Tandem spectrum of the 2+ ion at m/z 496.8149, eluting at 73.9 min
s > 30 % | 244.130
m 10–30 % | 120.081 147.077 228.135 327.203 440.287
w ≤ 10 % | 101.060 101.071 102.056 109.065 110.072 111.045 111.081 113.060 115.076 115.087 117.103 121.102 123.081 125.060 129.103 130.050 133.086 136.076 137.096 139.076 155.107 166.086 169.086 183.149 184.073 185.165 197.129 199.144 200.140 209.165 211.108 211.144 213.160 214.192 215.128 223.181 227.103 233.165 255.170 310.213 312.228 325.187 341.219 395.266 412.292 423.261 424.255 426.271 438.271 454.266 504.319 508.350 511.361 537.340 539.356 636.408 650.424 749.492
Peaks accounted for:
m/z 101.071: imm Q
m/z 130.050: y1-17
m/z 147.077: y1
m/z 183.149: int(PL-28)
m/z 185.165: int(VL-28)
m/z 197.129: int(VP)
m/z 200.140: a2
m/z 211.108: b2-17
m/z 211.144: int(PL)
m/z 213.160: int(VL)
m/z 227.103: y2-17
m/z 228.135: b2
m/z 244.130: y2
m/z 310.213: int(LVP)
m/z 312.228: int(VLV)
m/z 327.203: b3
m/z 341.219: int(QVL)
m/z 412.292: a4
m/z 423.261: b4-17
m/z 440.287: b4
m/z 454.266: y4
m/z 511.361: a5
m/z 539.356: b5
m/z 636.408: b6
m/z 749.492: b7
Rank 1: VQVLVPLPQ
Certainty: 0.99
Alternatives: none found
PTMs: none | Elemental formula: C47H81N11O12 | Monoisotopic mass: 991.6066 Da | Error: +8.7 ppm | Matched intensity: 69% | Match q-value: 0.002 | Source protein: Endophilin-A2 (Sh3gl1, Q62419) | Organism: Mus musculus | Observed mass: 991.615 Da | Stretches of unproven order: V1-Q2

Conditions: Derived from Mus musculus. Sample conditions: material: brain; strain: C57BL/KS; genotype: Lepr db/+; health: lean control; time: age 15 weeks. No protease step here; the peptides were measured undigested. Fragmentation mode: HCD.